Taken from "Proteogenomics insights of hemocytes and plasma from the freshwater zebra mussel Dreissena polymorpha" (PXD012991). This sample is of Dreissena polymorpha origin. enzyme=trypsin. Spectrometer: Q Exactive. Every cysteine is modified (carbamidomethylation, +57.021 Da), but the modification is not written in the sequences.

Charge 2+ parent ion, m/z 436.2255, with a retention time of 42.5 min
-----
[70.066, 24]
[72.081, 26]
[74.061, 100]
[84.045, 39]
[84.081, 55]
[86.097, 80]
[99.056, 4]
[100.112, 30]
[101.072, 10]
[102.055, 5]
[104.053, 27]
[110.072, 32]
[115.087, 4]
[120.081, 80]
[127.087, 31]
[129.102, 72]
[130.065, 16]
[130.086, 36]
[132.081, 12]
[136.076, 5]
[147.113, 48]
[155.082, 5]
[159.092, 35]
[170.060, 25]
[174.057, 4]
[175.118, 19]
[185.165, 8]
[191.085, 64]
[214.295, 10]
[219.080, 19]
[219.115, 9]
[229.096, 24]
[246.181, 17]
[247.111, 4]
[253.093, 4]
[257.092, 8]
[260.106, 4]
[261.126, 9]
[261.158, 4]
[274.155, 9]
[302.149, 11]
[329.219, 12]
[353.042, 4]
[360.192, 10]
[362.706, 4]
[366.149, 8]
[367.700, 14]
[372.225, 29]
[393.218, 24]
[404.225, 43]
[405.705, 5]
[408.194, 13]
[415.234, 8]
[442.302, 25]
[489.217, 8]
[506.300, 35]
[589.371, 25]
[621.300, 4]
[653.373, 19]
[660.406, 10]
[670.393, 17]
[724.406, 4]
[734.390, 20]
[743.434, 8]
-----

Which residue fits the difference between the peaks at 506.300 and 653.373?
Subtraction gives 147.073, which matches the residue mass of phenylalanine (F) (147.068).

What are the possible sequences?
M(ox)AFLM(ox)VK
Probability: 99%
Other possibilities: nothing close

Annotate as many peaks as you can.
72.08,Imm-V
84.08,Imm-K-NH3
86.10,Imm-L/I
104.05,Imm-M
120.08,Imm-F
129.10,y1-H2O
130.09,y1-NH3
147.11,y1
155.08,b2-CH4SO
191.09,a2
219.08,b2
246.18,y2
302.15,b3-CH4SO
329.22,y3-CH4SO
360.19,LM(ox)V internal
362.71,y6++
366.15,b3
393.22,y3
404.23,precursor-CH4SO++
408.19,FLM(ox) internal
415.23,b4-CH4SO
442.30,y4-CH4SO
506.30,y4
589.37,y5-CH4SO
653.37,y5
660.41,y6-CH4SO
724.41,y6